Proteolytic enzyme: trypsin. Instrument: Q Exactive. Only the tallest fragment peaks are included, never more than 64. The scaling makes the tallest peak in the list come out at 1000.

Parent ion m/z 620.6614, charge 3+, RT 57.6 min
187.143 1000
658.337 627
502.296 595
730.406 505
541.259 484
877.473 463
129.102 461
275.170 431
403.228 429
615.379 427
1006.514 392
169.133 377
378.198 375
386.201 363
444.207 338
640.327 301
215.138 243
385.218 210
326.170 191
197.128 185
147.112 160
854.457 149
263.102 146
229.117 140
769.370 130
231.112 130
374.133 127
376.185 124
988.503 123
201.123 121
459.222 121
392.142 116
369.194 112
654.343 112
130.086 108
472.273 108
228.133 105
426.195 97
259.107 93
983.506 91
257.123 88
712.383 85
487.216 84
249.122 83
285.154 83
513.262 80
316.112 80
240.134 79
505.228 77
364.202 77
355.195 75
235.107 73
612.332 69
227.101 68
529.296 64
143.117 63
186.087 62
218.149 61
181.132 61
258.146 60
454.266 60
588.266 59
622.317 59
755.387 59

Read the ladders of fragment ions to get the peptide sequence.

The precursor ion (m/z 620.6614, charge 3+) has a neutral mass of 1858.962 Da.

y series | from C-terminus | start H2O + H+ (19.018):
y1 147.112: +128.094 = K
y2 218.149: +71.037 = A
y3 275.170: +57.021 = G
y4 403.228: +128.058 = Q
y5 502.296: +99.068 = V
y6 615.379: +113.083 = L/I
y7 730.406: +115.027 = D
y8 877.473: +147.067 = F
y9 1006.514: +129.041 = E
MH+ - last y ion: 853.46 = a gap (residues unknown)

b ladder (N-terminus first), start = proton (1.007):
b2 215.138: +214.131 = a gap (could be L/I + T, in either order)
b4 472.273: +257.135 = a gap (could be A + W, or E + K, or R + T, in either order)
b5 529.296: +57.023 = G
b6 658.337: +129.041 = E
b7 755.387: +97.050 = P
b8 854.457: +99.070 = V
b9 983.506: +129.049 = E

Reading, N- to C-terminus: [gap 214.131][gap 257.135]GEPVEFDLVQGAK (unresolved stretches are given as masses). L = Leu or Ile.

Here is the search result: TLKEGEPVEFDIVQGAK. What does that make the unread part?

- TL: calculated 214.132, observed 214.131
- KE: calculated 257.138, observed 257.135
The peptide's calculated mass is 1858.968 Da.

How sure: 0.99
Fragment matches: {"y1-H2O": 129.102, "y1-NH3": 130.086, "y1": 147.112, "int QG": 186.087, "a2": 187.143, "b2-H2O": 197.128, "y2-NH3": 201.123, "b2": 215.138, "y2": 218.149, "int EP": 227.101, "int VQ": 228.133, "int VE": 229.117, "int FD-CO": 235.107, "int QGA": 257.123, "y3-NH3": 258.146, "int FD": 263.102, "y3": 275.170, "int VQG": 285.154, "int EGE": 316.112, "int EPV": 326.170, "b7-H2O²⁺": 369.194, "int EFD-H2O": 374.133, "int VEF": 376.185, "b7²⁺": 378.198, "y4-H2O": 385.218, "y4-NH3": 386.201, "int EFD": 392.142, "y4": 403.228, "int KEGE": 444.207, "b4-H2O": 454.266, "b4": 472.273, "y5": 502.296, "int EFDI": 505.228, "b5": 529.296, "int PVEFD": 588.266, "y6": 615.379, "b6-H2O": 640.327, "b6": 658.337, "y7": 730.406, "b7": 755.387, "b8": 854.457, "y8": 877.473, "b9": 983.506, "y9-H2O": 988.503, "y9": 1006.514}